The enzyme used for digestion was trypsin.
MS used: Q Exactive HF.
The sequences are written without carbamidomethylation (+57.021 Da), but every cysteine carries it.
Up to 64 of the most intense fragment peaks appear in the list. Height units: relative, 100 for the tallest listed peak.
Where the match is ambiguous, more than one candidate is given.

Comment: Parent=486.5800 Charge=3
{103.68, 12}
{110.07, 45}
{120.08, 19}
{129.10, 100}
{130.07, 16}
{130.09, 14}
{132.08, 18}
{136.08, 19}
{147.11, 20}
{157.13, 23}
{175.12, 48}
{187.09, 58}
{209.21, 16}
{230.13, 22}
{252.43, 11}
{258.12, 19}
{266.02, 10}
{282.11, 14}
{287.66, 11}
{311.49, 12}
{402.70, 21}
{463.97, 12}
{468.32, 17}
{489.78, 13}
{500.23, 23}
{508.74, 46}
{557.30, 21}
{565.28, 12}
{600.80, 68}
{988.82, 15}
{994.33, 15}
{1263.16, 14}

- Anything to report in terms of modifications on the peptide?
  No modification to report.

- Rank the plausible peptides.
  AWAIPDTEQRDR (strong)

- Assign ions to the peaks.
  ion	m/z
y1	175.12
y4++	287.66
y6++	402.70
y8++	508.74
y9++	565.28
y10++	600.80
b2	258.12
y8-NH3++	500.23
a2	230.13